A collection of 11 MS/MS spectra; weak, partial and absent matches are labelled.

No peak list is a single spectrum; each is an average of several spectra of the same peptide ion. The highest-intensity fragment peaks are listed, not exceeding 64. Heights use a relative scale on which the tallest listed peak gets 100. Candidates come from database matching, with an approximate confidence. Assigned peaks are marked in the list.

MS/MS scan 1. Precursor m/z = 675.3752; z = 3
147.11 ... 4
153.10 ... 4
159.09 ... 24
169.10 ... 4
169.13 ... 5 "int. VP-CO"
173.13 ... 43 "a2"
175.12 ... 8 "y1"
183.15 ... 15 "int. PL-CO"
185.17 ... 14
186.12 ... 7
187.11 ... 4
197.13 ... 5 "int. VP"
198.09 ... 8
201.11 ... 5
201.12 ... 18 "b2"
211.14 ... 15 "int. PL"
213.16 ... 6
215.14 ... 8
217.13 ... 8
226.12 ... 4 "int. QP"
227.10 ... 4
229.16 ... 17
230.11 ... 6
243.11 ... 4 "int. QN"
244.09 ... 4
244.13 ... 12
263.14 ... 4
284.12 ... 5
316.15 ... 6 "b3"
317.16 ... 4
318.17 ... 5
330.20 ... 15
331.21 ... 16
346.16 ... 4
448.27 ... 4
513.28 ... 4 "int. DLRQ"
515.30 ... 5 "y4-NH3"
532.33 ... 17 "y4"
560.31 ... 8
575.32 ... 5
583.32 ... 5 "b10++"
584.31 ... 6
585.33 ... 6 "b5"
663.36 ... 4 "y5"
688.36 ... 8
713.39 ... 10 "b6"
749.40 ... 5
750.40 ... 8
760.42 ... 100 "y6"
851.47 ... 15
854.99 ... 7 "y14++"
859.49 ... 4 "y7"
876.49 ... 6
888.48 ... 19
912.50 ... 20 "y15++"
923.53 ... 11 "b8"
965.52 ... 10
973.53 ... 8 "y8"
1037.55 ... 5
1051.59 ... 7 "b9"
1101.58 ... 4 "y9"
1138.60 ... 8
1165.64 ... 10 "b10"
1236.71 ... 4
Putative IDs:
- TVDLRQPLQNVPMPFLR - 0.99
Modified residues: none
Backbone bonds with an ion: 11 of 16

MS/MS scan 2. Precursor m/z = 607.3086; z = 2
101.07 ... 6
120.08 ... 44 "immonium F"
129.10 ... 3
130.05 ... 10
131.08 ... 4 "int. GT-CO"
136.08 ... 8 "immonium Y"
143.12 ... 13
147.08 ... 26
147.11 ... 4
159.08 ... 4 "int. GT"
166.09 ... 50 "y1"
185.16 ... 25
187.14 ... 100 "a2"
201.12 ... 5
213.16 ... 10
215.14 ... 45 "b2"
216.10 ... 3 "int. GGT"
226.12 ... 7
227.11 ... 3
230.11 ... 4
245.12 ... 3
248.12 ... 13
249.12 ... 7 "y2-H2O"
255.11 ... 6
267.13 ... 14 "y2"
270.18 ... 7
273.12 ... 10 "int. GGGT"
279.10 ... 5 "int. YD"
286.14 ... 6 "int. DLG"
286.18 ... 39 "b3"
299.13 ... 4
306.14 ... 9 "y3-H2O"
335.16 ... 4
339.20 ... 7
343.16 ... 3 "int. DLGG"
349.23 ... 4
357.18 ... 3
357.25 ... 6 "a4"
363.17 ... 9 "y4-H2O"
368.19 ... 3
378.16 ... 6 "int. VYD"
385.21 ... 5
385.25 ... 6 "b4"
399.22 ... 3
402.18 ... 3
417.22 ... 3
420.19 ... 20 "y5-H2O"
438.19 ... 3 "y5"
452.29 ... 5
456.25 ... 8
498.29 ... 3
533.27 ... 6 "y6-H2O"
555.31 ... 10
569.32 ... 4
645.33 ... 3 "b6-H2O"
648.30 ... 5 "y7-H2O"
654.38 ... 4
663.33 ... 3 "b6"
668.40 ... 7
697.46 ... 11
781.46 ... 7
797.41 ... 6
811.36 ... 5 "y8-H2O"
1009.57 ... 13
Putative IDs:
- TIAVYDLGGGTF - 0.99
Modified residues: none
Backbone bonds with an ion: 7 of 11

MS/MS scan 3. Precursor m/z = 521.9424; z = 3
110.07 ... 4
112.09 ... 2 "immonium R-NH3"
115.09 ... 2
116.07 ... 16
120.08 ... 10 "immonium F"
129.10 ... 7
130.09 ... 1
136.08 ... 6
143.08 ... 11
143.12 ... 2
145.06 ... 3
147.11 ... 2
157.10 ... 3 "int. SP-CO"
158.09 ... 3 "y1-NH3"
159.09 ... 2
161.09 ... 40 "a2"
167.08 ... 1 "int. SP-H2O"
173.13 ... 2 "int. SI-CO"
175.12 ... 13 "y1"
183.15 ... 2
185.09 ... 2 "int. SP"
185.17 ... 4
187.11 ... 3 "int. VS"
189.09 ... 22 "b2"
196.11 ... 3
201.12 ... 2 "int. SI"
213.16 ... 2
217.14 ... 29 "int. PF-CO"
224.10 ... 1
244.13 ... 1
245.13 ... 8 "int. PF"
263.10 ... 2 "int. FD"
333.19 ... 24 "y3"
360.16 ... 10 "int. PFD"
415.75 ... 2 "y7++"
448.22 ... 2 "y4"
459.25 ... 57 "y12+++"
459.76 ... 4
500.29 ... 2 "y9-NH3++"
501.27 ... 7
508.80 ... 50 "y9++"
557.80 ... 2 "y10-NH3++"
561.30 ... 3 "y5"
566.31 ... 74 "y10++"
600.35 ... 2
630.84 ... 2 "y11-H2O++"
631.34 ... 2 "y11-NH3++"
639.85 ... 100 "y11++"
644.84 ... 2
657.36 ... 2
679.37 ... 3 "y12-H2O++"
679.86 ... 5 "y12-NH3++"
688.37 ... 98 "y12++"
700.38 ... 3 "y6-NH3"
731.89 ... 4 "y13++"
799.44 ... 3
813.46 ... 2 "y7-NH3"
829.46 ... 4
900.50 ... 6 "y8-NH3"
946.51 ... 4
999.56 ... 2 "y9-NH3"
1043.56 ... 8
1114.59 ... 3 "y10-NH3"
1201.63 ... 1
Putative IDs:
- TSPFDVSIRLDSAR - 0.99
Modified residues: none
Backbone bonds with an ion: 10 of 13

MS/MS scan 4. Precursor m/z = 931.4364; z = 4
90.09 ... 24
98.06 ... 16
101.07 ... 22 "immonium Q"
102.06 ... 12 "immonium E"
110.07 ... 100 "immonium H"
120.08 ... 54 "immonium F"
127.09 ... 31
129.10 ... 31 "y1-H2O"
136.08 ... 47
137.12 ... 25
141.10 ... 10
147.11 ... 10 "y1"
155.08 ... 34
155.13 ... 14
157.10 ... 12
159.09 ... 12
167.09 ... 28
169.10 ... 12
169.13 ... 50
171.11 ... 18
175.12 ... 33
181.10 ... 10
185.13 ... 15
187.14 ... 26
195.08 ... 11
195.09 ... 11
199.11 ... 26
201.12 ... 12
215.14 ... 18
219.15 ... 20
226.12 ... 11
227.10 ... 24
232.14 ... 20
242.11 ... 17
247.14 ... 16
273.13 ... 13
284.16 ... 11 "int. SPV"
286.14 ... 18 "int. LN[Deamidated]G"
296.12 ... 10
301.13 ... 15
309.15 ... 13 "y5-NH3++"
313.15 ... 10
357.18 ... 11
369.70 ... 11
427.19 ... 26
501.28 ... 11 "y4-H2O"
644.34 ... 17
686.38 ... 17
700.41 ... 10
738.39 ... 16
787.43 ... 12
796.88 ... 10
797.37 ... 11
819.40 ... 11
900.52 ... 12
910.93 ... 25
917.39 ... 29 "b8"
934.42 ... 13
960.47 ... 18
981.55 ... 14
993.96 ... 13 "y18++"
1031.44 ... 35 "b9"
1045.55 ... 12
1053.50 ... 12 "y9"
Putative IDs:
- TQSRAEEDNPESPVPVPPSAESHLN[Deamidated]GFNTDQMLK - 0.60
- something unlisted - 0.40

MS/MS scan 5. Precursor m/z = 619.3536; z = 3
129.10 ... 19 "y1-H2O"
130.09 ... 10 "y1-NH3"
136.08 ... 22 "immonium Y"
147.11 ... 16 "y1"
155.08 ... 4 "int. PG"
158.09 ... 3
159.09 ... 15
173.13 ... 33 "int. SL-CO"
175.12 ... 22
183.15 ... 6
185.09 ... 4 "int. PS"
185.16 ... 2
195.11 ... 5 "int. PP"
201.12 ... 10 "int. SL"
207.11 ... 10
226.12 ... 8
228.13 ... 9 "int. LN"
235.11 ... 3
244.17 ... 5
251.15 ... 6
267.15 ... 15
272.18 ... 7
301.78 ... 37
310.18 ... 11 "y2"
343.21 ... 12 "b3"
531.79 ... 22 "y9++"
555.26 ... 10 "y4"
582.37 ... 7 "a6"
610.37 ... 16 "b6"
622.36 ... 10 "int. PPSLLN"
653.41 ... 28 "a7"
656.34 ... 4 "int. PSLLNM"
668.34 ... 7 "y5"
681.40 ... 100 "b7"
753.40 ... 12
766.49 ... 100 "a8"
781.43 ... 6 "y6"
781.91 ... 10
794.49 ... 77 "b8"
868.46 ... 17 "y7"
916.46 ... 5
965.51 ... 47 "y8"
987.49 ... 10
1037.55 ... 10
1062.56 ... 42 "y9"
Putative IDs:
- SVRPGIAIPPSLLNMYK - 0.99
Modified residues: none
Backbone bonds with an ion: 11 of 16

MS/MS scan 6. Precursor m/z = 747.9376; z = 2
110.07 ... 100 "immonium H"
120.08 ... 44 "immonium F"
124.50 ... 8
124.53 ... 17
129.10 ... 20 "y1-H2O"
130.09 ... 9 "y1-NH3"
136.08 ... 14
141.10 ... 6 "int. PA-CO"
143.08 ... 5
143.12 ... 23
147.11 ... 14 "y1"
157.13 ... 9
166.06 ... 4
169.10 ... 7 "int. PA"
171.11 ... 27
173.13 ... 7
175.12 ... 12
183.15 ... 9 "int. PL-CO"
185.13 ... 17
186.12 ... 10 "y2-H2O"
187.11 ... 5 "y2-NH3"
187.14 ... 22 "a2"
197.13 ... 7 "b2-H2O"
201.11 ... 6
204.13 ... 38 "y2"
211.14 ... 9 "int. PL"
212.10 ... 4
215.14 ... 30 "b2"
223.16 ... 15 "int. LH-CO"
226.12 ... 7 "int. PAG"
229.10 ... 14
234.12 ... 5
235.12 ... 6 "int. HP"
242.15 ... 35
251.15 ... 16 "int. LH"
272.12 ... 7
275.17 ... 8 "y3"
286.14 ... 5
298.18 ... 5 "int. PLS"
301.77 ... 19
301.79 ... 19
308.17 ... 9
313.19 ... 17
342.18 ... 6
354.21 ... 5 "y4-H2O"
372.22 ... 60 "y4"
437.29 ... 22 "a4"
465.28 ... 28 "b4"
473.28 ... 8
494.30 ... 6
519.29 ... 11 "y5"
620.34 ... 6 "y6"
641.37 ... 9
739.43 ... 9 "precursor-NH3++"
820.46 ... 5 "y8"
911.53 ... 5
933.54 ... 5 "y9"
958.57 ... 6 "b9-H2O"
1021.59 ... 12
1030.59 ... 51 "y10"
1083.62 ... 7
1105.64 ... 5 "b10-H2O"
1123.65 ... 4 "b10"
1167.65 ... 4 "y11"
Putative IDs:
- TLLHPLSLTFPAGK - 0.99
Modified residues: none
Backbone bonds with an ion: 11 of 13

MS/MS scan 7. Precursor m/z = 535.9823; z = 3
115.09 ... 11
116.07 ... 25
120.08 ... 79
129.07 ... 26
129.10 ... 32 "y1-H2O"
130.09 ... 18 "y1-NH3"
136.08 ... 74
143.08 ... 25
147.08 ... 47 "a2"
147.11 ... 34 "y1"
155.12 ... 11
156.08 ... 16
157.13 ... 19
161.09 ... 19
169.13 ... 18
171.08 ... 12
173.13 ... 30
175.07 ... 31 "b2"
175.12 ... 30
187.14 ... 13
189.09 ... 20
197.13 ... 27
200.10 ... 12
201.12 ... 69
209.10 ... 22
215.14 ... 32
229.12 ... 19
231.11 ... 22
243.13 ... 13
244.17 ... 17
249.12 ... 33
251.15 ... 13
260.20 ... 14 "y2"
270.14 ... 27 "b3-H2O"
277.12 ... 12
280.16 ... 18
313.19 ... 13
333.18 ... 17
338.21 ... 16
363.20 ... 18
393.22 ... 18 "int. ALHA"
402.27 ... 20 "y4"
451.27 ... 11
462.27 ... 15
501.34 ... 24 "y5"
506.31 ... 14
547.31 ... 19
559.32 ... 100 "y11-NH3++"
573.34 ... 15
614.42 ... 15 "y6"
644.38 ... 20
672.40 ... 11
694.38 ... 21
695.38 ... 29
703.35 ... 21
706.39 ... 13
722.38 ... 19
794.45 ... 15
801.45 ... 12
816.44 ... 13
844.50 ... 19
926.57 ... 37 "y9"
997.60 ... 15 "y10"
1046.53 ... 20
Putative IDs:
- SSLALHAPSQIVAAIK - 0.99
Modified residues: none
Backbone bonds with an ion: 8 of 15

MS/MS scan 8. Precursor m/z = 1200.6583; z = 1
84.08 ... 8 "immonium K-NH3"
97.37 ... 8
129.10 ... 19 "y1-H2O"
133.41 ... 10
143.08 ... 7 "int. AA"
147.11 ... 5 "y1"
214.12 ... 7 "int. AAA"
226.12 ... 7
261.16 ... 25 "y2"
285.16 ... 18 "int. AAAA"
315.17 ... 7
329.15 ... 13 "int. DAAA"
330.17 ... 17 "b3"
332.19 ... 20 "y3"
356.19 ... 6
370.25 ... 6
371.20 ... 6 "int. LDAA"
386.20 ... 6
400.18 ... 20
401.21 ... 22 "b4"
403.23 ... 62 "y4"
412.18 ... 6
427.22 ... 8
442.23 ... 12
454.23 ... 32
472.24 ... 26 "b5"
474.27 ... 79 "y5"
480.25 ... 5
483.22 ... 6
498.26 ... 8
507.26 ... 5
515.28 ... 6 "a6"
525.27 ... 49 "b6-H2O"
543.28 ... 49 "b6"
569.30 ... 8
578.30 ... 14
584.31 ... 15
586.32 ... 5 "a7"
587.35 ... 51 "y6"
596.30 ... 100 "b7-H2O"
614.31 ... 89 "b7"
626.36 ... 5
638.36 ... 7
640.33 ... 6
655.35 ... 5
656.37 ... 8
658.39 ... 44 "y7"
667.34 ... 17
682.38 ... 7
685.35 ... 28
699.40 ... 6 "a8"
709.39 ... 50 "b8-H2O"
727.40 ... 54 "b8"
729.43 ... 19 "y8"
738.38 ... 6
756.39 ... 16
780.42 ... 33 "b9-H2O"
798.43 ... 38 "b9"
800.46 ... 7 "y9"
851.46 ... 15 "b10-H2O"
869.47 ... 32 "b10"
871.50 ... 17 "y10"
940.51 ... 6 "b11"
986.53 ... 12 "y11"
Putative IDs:
- TLDAAAALAAANK - 0.99
Modified residues: none
Backbone bonds with an ion: 11 of 12

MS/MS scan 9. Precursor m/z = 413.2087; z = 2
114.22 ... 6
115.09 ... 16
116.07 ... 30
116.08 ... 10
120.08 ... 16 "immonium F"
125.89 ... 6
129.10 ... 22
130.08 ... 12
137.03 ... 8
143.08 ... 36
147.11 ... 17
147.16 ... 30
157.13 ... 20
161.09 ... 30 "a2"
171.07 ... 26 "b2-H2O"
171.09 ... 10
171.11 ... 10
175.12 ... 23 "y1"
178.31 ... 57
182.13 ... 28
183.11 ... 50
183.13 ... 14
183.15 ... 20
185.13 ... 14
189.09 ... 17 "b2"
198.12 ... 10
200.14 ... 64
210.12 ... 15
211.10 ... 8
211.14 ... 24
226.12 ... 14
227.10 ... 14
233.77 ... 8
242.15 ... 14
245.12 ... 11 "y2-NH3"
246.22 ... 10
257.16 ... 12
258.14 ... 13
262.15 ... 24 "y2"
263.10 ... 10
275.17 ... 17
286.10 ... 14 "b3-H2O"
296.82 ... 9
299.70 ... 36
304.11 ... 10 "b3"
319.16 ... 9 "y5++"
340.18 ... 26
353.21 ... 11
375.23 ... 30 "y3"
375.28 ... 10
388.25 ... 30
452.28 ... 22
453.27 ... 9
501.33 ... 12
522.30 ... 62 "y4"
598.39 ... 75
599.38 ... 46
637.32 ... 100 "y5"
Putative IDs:
- STDFLSR - 0.99
Modified residues: none
Backbone bonds with an ion: 5 of 6

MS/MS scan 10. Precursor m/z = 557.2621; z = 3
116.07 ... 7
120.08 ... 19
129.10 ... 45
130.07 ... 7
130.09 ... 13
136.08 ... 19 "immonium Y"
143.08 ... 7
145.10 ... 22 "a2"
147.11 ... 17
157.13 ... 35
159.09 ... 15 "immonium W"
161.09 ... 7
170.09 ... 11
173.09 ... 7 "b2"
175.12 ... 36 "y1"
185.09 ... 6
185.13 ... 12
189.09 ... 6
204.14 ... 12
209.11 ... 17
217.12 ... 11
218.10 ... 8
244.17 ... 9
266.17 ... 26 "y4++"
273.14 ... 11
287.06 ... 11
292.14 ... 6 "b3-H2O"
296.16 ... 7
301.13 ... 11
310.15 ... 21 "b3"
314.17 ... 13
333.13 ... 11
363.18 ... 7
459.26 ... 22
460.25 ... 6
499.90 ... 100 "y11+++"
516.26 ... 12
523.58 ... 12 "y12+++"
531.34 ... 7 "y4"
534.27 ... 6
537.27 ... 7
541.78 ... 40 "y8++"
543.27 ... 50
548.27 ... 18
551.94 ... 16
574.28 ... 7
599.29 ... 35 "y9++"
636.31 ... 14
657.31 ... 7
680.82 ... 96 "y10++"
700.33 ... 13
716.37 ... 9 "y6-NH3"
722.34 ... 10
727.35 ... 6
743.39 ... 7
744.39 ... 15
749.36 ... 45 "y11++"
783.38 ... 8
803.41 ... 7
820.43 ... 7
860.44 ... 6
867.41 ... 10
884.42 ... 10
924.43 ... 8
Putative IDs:
- TAHYDYWSDTVRR - 0.99
Modified residues: none
Backbone bonds with an ion: 7 of 12

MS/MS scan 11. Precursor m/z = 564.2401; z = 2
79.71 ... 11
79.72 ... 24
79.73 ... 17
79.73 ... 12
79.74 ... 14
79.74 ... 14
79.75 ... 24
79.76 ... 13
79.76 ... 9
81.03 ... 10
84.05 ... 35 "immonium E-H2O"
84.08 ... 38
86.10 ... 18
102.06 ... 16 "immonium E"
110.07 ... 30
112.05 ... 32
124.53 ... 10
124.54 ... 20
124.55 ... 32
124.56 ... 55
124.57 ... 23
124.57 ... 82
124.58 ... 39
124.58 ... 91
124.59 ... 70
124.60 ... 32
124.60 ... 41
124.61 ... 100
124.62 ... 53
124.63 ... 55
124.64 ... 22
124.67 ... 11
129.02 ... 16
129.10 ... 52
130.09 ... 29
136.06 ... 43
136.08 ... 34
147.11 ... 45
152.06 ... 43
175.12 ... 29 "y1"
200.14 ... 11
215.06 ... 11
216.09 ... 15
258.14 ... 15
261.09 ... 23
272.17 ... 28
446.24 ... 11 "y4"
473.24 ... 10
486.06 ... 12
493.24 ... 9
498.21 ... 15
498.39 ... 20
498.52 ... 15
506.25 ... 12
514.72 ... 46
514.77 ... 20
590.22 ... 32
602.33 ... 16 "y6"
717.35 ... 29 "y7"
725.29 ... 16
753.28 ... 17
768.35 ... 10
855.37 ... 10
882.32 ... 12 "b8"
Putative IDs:
- TT[Phospho]QDGVEAAR - 0.60
- T[Phospho]TQDGVEAAR - 0.30
Localization is not certain.

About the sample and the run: The sample originates from Escherichia coli. Fragmented by HCD.